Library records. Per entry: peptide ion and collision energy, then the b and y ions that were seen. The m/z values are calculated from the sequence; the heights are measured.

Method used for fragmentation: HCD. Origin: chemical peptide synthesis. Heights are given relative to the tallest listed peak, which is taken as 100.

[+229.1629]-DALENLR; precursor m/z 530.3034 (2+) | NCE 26
175.119   84 = y1
288.203   14 = y2
345.197   52 = b1
402.246   73 = y3
416.234   16 = b2
529.318   47 = b3
644.373   10 = y5
658.361   100 = b4
715.410   56 = y6
772.404   74 = b5
885.488   52 = b6

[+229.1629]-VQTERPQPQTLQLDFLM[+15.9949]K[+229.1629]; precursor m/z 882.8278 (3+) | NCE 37
329.239   29 = b1
376.276   40 = y1
422.248   11 = b5 2+
457.297   14 = b2
523.311   11 = y2
534.804   11 = b7 2+
558.345   6 = b3
583.330   3 = b8 2+
636.395   6 = y3
647.359   17 = b9 2+
687.387   11 = b4
697.883   20 = b10 2+
754.425   20 = b11 2+
783.464   11 = y4
818.454   51 = b12 2+
843.489   9 = b5
874.996   17 = b13 2+
898.491   9 = y5
932.510   100 = b14 2+
1006.044   26 = b15 2+
1011.575   6 = y6
1062.586   14 = b16 2+
1068.600   9 = b7
1507.843   3 = b11
1864.013   3 = b14

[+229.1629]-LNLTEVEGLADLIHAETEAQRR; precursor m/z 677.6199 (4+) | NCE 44
175.119   37 = y1
331.220   3 = y2
343.254   38 = b1
380.707   2 = y6 2+
445.228   1 = y7 2+
457.297   100 = b2
480.746   6 = y8 2+
530.316   4 = y4
549.276   24 = y9 2+
570.381   44 = b3
605.818   10 = y10 2+
662.360   33 = y11 2+
671.429   39 = b4
719.873   8 = y12 2+
755.392   13 = y13 2+
760.406   7 = y6
800.472   90 = b5
811.934   5 = y14 2+
840.445   17 = y15 2+
889.449   3 = y7
899.540   13 = b6
904.966   9 = y16 2+
954.500   2 = y17 2+
960.486   9 = y8
1028.583   6 = b7
1085.604   10 = b8
1097.545   9 = y9
1210.629   2 = y10

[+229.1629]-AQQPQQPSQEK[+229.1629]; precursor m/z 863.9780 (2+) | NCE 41
301.207   56 = b1
376.276   51 = y1
429.266   100 = b2
505.318   26 = y2
557.324   78 = b3
633.377   14 = y3
720.409   16 = y4
782.436   20 = b5
817.462   99 = y5
910.494   27 = b6
945.520   13 = y6
1170.632   22 = y8

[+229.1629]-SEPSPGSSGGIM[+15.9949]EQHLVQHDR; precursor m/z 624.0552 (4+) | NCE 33
175.119   10 = y1
290.146   2 = y2
317.202   2 = b1
427.205   7 = y3
446.245   43 = b2
452.741   3 = y7 2+
493.577   2 = y12 3+
512.584   2 = y13 3+
516.770   2 = y8 2+
541.595   2 = y14 3+
543.298   5 = b3
555.263   8 = y4
581.292   5 = y9 2+
621.964   55 = y17 3+
630.330   100 = b4
654.332   9 = y5
654.809   11 = y10 2+
711.351   4 = y11 2+
739.862   9 = y12 2+
767.416   6 = y6
768.373   24 = y13 2+
784.404   9 = b6
811.889   18 = y14 2+
855.405   15 = y15 2+
871.436   2 = b7
883.916   22 = y16 2+
904.475   6 = y7
932.442   14 = y17 2+
1032.533   2 = y8

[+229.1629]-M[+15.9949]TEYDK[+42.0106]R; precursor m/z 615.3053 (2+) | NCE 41
175.119   25 = y1
345.224   100 = y2
460.251   1 = y3
607.296   2 = b3
623.315   6 = y4
752.357   18 = y5
853.405   7 = y6
885.386   2 = b5

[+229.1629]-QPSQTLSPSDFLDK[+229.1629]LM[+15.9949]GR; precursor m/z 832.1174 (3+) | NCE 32
175.119   8 = y1
358.229   100 = b1
425.263   42 = y5 2+
612.852   33 = y8 2+
670.372   17 = b4
762.408   17 = y11 2+
771.420   17 = b5
884.504   17 = b6
971.536   25 = b7
1069.062   50 = y17 2+
1160.617   8 = b17 2+
1270.648   25 = b10
1645.827   8 = b13

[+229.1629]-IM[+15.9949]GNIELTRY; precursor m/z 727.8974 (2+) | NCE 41
182.081   25 = y1
338.182   50 = y2
343.254   100 = b1
439.230   19 = y3
490.290   15 = b2
547.311   12 = b3
552.314   79 = y4
661.354   52 = b4
681.357   25 = y5
774.438   31 = b5
794.441   29 = y6
903.481   38 = b6
908.484   17 = y7
965.505   98 = y8

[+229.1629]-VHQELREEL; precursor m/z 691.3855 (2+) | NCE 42
132.102   8 = y1
329.239   100 = b1
362.203   73 = b4 2+
418.745   12 = b5 2+
466.298   68 = b2
496.796   17 = b6 2+
546.288   44 = y4
594.356   37 = b3
625.838   12 = b8 2+
659.372   64 = y5
723.399   45 = b4
788.415   16 = y6
836.483   16 = b5
916.473   29 = y7
1053.532   66 = y8

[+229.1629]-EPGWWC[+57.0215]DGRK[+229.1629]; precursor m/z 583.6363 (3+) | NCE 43
266.692   2 = y2 2+
295.203   99 = y3 2+
352.716   5 = y4 2+
359.213   100 = b1
376.276   53 = y1
432.732   3 = y5 2+
456.266   6 = b2
513.287   36 = b3
525.771   4 = y6 2+
589.398   13 = y3
618.811   4 = y7 2+
647.322   7 = y8 2+
695.848   43 = y9 2+
699.366   24 = b4
704.425   2 = y4
864.456   4 = y5
885.446   4 = b5
1050.535   4 = y6
1160.503   3 = b7
1217.525   3 = b8
1293.636   1 = y8
1390.689   1 = y9

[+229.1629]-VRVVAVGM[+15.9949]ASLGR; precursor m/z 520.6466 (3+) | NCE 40
173.116   2 = y3 2+
175.119   93 = y1
232.140   17 = y2
243.174   66 = b2 2+
292.708   12 = b3 2+
329.239   17 = b1
342.242   24 = b4 2+
345.224   28 = y3
377.760   47 = b5 2+
427.295   19 = b6 2+
432.257   55 = y4
455.805   53 = b7 2+
503.294   100 = y5
529.323   21 = b8 2+
564.842   12 = b9 2+
608.358   10 = b10 2+
664.900   3 = b11 2+
683.477   5 = b4
693.410   5 = b12 2+
707.350   12 = y7
754.514   28 = b5
806.419   3 = y8
853.582   9 = b6
910.604   21 = b7